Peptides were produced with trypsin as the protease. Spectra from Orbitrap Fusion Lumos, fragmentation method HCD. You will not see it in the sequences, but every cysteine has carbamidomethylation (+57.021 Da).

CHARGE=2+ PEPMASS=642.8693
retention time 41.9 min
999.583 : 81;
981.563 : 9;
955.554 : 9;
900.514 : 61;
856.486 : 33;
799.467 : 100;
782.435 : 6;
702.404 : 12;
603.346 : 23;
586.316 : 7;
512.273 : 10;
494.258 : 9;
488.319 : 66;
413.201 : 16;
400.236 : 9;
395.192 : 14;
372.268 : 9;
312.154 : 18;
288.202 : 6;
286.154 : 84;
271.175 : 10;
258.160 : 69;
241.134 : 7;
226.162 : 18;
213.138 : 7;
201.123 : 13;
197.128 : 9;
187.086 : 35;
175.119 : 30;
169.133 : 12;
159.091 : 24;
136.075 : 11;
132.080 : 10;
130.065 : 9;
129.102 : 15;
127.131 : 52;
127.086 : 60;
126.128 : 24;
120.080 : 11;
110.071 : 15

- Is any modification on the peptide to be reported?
  No, there is none to report.

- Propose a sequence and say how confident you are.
  VWVTPVDTVIR (0.99)

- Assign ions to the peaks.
    159.09 W immonium
  169.13 int. PV-CO
  175.12 y1+
  197.13 int. PV
  201.12 int. VT
  258.16 a2+
  271.18 y2-NH3+
  286.15 b2+
  288.20 y2+
  312.15 int. PVD
  400.24 y7++
  413.20 int. TPVD
  488.32 y4+
  512.27 int. PVDTV
  586.32 y5-NH3+
  603.35 y5+
  782.44 y7-NH3+
  799.47 y7+
  900.51 y8+
  981.56 y9-H2O+
  999.58 y9+

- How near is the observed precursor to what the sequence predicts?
  Calc. m/z 642.8692, error +0.2 ppm.